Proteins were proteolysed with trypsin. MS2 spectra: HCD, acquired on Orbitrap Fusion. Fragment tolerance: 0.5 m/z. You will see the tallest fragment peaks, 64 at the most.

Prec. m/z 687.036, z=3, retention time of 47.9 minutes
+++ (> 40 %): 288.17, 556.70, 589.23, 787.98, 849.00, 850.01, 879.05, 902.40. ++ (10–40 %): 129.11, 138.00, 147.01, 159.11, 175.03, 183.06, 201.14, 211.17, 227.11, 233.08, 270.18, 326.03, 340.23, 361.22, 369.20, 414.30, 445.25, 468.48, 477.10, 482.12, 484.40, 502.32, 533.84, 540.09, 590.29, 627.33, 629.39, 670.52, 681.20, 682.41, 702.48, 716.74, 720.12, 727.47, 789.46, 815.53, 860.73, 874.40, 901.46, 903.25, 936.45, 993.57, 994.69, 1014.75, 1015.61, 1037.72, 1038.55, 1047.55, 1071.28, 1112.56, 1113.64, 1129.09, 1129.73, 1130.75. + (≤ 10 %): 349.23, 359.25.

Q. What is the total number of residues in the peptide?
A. 20 residues.

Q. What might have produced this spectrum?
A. VRVEKDPELGFSISGGVGGR (very strong)

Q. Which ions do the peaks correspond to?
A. 175.03 = y1; 445.25 = y5; 502.32 = y6; 589.23 = y7; 702.48 = y8; 789.46 = y9; 993.57 = y11; 902.40 = y18(2+); 727.47 = b6; 533.84 = b9(2+); 670.52 = b12-H2O(2+); 484.40 = b4 or y6-H2O; 936.45 = y10 or b8-NH3; 681.20 = prec-H2O(3+); 590.29 = y7 iso1; 994.69 = y11 iso1

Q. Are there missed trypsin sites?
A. Number missed: 2, directly after R2 and K5.

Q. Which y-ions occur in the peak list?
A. y1, y5, y6, y7, y8, y9, y11 and y18.

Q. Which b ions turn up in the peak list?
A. b6 and b9.